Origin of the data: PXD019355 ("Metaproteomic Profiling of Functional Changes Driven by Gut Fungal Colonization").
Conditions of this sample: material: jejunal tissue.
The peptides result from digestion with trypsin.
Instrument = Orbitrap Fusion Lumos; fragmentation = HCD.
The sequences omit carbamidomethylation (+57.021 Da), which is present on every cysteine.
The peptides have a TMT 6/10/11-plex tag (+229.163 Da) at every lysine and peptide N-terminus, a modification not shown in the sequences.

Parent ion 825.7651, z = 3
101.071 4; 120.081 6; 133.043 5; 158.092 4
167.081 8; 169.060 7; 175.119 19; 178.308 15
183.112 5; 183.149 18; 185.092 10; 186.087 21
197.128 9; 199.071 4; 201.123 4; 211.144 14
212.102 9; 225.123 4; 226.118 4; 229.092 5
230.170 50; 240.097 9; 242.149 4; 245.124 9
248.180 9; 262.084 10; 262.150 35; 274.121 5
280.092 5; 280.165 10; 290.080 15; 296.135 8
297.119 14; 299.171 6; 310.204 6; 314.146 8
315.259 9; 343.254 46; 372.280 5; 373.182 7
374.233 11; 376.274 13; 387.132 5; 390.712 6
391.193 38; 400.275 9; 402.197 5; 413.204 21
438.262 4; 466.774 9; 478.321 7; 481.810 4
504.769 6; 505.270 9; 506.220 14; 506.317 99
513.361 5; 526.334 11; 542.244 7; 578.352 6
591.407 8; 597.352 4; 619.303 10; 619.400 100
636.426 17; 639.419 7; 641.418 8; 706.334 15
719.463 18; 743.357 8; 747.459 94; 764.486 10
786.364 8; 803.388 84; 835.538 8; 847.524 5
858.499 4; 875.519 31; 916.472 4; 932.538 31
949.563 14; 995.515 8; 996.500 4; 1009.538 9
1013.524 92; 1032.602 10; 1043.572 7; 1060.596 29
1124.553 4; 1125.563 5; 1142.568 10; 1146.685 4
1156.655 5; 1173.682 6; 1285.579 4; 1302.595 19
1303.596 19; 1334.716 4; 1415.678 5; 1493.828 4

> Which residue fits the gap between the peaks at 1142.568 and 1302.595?
Subtraction gives 160.027, which matches the residue mass of cysteine (C) with carbamidomethylation (160.031).

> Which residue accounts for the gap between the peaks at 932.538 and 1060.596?
The gap amounts to 128.058; the matching residue is glutamine (Q) at residue mass 128.059.

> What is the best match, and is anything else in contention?
LYLQQGQLCEPLPSLDESR [99%]

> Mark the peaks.
175.12	y1 +R
262.15	y2 +S
391.19	y3 +E
506.22	y4 +D
619.30	y5 +L
706.33	y6 +S
803.39	y7 +P
402.20	y7++
916.47	y8 +L
1013.52	y9 +P
1142.57	y10 +E
1302.60	y11 +C
1415.68	y12 +L
343.25	b1 +L
506.32	b2 +Y
619.40	b3 +L
747.46	b4 +Q
875.52	b5 +Q
932.54	b6 +G
1060.60	b7 +Q
1173.68	b8 +L
158.09	y1-NH3
245.12	y2-NH3
373.18	y3-H2O
786.36	y7-NH3
995.52	y9-H2O
996.50	y9-NH3
1124.55	y10-H2O
1285.58	y11-NH3
858.50	b5-NH3
1043.57	b7-NH3
1156.66	b8-NH3
315.26	a1
478.32	a2
591.41	a3
719.46	a4
847.52	a5
1032.60	a7
167.08	int(PS-H2O)
183.11	int(SL-H2O)
183.15	int(PL-CO)
185.09	int(PS)
186.09	int(QG)
201.12	int(SL)
211.14	int(PL)
242.15	int(LQ)
262.08	int(CE-CO)
274.12	int(LC)
290.08	int(CE)
299.17	int(GQL)
314.15	int(QQG)
387.13	int(CEP)
413.20	int(PSLD)
542.24	int(PSLDE)
101.07	imm Q
133.04	imm C(cam)
230.17	whole tag
1125.56	y10-H2O 13C
1303.60	y11 13C

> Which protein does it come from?
Nicotinate phosphoribosyltransferase (Naprt, Q8CC86), residues 476 to 494.